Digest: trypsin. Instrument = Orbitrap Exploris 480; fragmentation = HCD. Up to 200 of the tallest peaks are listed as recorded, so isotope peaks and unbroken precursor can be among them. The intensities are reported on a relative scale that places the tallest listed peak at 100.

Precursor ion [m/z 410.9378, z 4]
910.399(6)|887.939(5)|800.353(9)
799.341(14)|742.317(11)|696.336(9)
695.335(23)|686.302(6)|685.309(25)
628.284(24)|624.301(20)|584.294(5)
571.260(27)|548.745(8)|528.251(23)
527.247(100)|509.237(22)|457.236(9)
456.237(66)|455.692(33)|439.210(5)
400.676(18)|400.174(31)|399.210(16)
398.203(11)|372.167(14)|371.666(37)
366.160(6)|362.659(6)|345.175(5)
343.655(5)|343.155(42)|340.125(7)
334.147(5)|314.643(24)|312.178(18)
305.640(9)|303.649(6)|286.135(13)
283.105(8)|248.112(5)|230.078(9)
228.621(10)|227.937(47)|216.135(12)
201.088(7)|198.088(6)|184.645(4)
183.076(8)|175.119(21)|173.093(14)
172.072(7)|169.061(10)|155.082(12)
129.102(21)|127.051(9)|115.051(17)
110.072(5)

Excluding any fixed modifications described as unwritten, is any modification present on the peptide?
No modifications to list.

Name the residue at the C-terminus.
Arginine (R).

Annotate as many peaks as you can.
527.247 -> b5-H2O, 456.237 -> y4, 343.155 -> y7²⁺, 371.666 -> y8²⁺, 455.692 -> y10-H2O²⁺, 400.174 -> y9²⁺, 571.260 -> y5, 685.309 -> y7, 314.643 -> y6²⁺, 628.284 -> y6, 695.335 -> b7-H2O, 528.251 -> b5-H2O 13C, 175.119 -> y1, 624.301 -> b6-H2O, 312.178 -> y2, 400.676 -> y9²⁺ 13C, 115.051 -> internal GG, 399.210 -> y3, 173.093 -> a2, 799.341 -> y9, 372.167 -> y8²⁺ 13C, 286.135 -> y5²⁺, 216.135 -> internal SK, 742.317 -> y8, 398.203 -> b4-H2O, 228.621 -> y4²⁺, 305.640 -> y6-H2O²⁺, 696.336 -> b7-H2O 13C, 457.236 -> y4 13C, 230.078 -> internal GGD, 548.745 -> y12²⁺, 183.076 -> b2-H2O, 201.088 -> b2, 172.072 -> internal GGG, 362.659 -> y8-H2O²⁺, 366.160 -> y12³⁺, 334.147 -> y7-H2O²⁺, 248.112 -> y8³⁺, 345.175 -> internal SKE, 439.210 -> y4-NH3, 110.072 -> imm H, 343.655 -> y7²⁺ 13C

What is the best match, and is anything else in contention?
EASKEPAEGGGGDGSHR
Reliability: almost certain, 99%